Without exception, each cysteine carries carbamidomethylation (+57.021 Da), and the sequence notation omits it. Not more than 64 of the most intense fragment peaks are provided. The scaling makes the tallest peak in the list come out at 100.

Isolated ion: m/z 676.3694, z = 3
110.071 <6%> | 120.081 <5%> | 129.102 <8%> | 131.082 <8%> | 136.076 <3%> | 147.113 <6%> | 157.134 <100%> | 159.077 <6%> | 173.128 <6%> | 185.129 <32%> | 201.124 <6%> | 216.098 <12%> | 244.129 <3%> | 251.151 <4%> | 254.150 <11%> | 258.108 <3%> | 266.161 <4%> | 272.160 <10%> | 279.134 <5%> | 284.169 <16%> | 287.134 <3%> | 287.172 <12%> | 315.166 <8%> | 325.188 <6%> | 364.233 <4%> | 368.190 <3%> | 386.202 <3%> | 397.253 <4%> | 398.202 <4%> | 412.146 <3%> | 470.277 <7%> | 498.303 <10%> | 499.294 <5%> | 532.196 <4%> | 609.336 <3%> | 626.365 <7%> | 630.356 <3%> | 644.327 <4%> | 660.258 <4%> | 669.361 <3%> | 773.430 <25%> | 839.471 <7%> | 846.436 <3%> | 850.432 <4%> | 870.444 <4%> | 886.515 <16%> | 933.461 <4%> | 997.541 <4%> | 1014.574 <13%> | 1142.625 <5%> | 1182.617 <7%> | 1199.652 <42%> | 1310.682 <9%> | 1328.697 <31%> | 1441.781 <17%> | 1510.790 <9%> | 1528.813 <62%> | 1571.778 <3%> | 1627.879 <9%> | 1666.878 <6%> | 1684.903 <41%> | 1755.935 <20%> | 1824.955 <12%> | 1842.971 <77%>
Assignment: AISAGVSLEGQQLFQTIHK
Estimated probability: 99%
Modified residues: none
Precursor error: +0.8 ppm
Bond coverage: 17 of 18
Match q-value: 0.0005
Precursor neutral mass: 2026.086 Da
Order taken from the database: A1-I2
Peak identities:
110.071 <6%> [immonium H] | 120.081 <5%> [immonium F] | 129.102 <8%> [y1-H2O] | 131.082 <8%> [int(SA-CO)] | 136.076 <3%> [none] | 147.113 <6%> [y1] | 157.134 <100%> [a2] | 159.077 <6%> [int(SA)] | 173.128 <6%> [int(IS-CO)] | 185.129 <32%> [b2] | 201.124 <6%> [int(IS)] | 216.098 <12%> [int(SAG)] | 244.129 <3%> [int(GVS)] | 251.151 <4%> [int(IH)] | 254.150 <11%> [b3-H2O] | 258.108 <3%> [none] | 266.161 <4%> [y2-H2O] | 272.160 <10%> [b3] | 279.134 <5%> [none] | 284.169 <16%> [y2] | 287.134 <3%> [none] | 287.172 <12%> [none] | 315.166 <8%> [int(SAGV)] | 325.188 <6%> [b4-H2O] | 364.233 <4%> [none] | 368.190 <3%> [none] | 386.202 <3%> [none] | 397.253 <4%> [y3] | 398.202 <4%> [none] | 412.146 <3%> [none] | 470.277 <7%> [none] | 498.303 <10%> [y4] | 499.294 <5%> [none] | 532.196 <4%> [none] | 609.336 <3%> [y5-NH3] | 626.365 <7%> [y5] | 630.356 <3%> [none] | 644.327 <4%> [none] | 660.258 <4%> [none] | 669.361 <3%> [none] | 773.430 <25%> [y6] | 839.471 <7%> [none] | 846.436 <3%> [none] | 850.432 <4%> [none] | 870.444 <4%> [none] | 886.515 <16%> [y7] | 933.461 <4%> [none] | 997.541 <4%> [y8-NH3] | 1014.574 <13%> [y8] | 1142.625 <5%> [y9] | 1182.617 <7%> [y10-NH3] | 1199.652 <42%> [y10] | 1310.682 <9%> [y11-H2O] | 1328.697 <31%> [y11] | 1441.781 <17%> [y12] | 1510.790 <9%> [y13-H2O] | 1528.813 <62%> [y13] | 1571.778 <3%> [none] | 1627.879 <9%> [y14] | 1666.878 <6%> [y15-H2O] | 1684.903 <41%> [y15] | 1755.935 <20%> [y16] | 1824.955 <12%> [y17-H2O] | 1842.971 <77%> [y17]

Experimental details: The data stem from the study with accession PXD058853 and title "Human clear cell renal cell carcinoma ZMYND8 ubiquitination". Organism(s): Homo sapiens. Experimental condition: strain: HEK293T; material: cell lysate immunoprecipitate; genotype: overexpression of tagged ZMYND8, ubiquitin and SPOP. Cleavage enzyme: trypsin. Instrument: LTQ Orbitrap Elite. Peaks come from MaxQuant's processed lists, in which most multiply charged fragments are given as 1+.